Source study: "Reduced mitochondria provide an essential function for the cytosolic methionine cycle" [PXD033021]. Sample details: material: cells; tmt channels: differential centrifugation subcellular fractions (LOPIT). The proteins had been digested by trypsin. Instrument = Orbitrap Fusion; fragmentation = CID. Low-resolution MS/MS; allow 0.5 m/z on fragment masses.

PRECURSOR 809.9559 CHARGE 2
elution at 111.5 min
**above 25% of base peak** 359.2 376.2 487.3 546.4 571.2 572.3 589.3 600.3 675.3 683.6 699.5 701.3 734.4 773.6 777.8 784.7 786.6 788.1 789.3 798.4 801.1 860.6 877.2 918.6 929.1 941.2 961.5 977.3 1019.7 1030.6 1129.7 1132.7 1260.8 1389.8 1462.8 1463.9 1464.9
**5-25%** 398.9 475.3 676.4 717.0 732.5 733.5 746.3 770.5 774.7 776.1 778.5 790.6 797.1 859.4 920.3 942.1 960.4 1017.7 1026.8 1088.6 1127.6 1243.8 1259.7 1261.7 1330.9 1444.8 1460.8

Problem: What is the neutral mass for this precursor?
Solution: First m/z − 1.00728, then × 2: 1617.897 Da.

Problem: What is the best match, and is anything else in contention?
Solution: (+229.16)-EQITISEVMIAR, 98%

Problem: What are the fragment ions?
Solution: 359.2 = y3 or b1, 487.3 = b2, 589.3 = y5, 600.3 = b3, 701.3 = b4, 801.1 = p-H2O++, 918.6 = y8, 1019.7 = y9, 1030.6 = b7, 1129.7 = b8, 1132.7 = y10, 1243.8 = y11-NH3 or b9-NH3, 1260.8 = y11, 1261.7 = y11 13C, 1444.8 = b11

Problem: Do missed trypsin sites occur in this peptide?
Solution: No, none.